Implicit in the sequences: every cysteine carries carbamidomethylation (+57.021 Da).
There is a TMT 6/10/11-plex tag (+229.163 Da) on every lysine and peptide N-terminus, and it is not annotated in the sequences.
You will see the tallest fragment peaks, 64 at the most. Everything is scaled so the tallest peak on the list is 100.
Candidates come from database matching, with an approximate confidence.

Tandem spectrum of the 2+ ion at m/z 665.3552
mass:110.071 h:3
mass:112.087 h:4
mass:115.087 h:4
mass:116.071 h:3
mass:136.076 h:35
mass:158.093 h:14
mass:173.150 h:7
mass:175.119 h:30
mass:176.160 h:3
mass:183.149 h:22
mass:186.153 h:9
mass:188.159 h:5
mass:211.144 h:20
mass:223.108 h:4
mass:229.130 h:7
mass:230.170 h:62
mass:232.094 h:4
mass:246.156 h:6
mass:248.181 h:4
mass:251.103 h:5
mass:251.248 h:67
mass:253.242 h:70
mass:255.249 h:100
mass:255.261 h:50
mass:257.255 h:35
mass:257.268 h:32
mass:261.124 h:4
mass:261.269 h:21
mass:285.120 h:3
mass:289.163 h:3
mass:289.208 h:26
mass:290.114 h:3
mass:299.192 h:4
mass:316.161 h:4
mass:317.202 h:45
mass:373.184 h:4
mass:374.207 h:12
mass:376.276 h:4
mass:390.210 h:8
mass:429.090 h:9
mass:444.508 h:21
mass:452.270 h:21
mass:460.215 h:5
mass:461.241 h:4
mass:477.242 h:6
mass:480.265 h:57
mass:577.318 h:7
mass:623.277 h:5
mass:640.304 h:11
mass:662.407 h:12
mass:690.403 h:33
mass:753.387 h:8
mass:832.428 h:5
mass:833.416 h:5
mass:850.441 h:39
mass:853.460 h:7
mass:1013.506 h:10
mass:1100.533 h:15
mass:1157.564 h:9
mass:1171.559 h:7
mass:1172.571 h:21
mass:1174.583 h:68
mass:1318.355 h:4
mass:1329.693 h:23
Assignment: SYPIYSGSAR
Confidence: near certain, 99%
Monoisotopic mass: 1328.6928 Da | Precursor mass error: +2.3 ppm | Matched intensity: 45% | Backbone bonds with an ion: 8 of 9 | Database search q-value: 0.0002 | Observed mass: 1328.696 Da | Order not fixed by the main ion series: G7-S8
Fragment annotation: immonium R-NH3 = 112.09; immonium Y = 136.08; y1-NH3 = 158.09; y1 = 175.12; y2-NH3 = 229.13; whole tag = 230.17; internal SGS = 232.09; y2 = 246.16; a1 = 289.21; y3-NH3 = 316.16; b1 = 317.20; y4-NH3 = 373.18; internal YPI = 374.21; y4 = 390.21; a2 = 452.27; y5-NH3 = 460.22; internal PIYS = 461.24; y5 = 477.24; b2 = 480.27; b3 = 577.32; y6-NH3 = 623.28; y6 = 640.30; a4 = 662.41; b4 = 690.40; y7 = 753.39; y8-H2O = 832.43; y8-NH3 = 833.42; y8 = 850.44; b5 = 853.46; y9 = 1013.51; prec = 1329.69

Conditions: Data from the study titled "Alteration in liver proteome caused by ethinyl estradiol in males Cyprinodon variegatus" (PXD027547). organism=Cyprinodon variegatus. Experimental condition: run type: fraction series; material: liver; sex: male; TMT mix: 5 ethinyl estradiol 100 ng/L pools and 5 solvent control (DMSO) pools; time: 7 days exposure. Digest: trypsin. MS instrument: LTQ Orbitrap Elite.